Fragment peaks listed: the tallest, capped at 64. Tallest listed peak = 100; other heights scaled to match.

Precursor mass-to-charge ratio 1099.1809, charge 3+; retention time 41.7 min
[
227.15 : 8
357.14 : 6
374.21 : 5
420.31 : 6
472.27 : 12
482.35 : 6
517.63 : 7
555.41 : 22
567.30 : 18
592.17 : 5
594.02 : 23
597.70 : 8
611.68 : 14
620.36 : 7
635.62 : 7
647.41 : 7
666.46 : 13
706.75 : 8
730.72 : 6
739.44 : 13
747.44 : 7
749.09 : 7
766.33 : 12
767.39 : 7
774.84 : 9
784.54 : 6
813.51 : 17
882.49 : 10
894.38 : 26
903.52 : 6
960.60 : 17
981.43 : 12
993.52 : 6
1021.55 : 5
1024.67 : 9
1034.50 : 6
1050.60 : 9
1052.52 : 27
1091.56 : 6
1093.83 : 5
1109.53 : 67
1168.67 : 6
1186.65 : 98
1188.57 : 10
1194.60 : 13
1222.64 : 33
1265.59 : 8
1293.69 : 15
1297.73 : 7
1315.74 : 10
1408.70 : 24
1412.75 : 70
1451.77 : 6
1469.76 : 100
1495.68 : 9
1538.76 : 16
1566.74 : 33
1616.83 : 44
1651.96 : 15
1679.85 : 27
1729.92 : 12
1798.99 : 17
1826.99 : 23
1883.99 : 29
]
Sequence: RAEDYMQSAGIADSALFGPEPEFFVFDSAK
Probability: 99%
Cleavages seen: 22 of 29; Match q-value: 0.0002; Order taken from the database: R1-E3, Y5-M6, P21-E22, D27-K30
Peaks accounted for: 357.14 -> b3; 420.31 -> y4; 472.27 -> b4; 555.41 -> b10^2; 567.30 -> y5; 594.02 -> y10^2; 611.68 -> b11^2; 647.41 -> b12^2; 666.46 -> y6; 739.44 -> b14-18^2; 766.33 -> b6; 767.39 -> b6 M+1; 774.84 -> b15-18^2; 813.51 -> y7; 894.38 -> b7; 960.60 -> y8; 981.43 -> b8; 1034.50 -> b9-18; 1052.52 -> b9; 1091.56 -> b10-18; 1109.53 -> b10; 1186.65 -> y10; 1194.60 -> a11; 1222.64 -> b11; 1293.69 -> b12; 1297.73 -> y11-18; 1315.74 -> y11; 1408.70 -> b13; 1412.75 -> y12; 1451.77 -> y13-18; 1469.76 -> y13; 1495.68 -> b14; 1538.76 -> a15; 1566.74 -> b15; 1616.83 -> y14; 1679.85 -> b16; 1729.92 -> y15; 1826.99 -> b17; 1883.99 -> b18

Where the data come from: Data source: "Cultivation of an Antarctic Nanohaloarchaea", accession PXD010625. The sample: run type: fraction series; organism: Candidatus Nanohaloarchaeum antarcticus with Halorubrum lacusprofundi (enrichment co-culture); material: cells (whole cell protein extract); extract: SDS-PAGE gel slice, in-gel trypsin digest; fraction: gel slice 52-95 kDa. Cleaved with trypsin. Which instrument? Orbitrap Fusion Lumos. The fragment scans are low resolution (about ±0.5 m/z).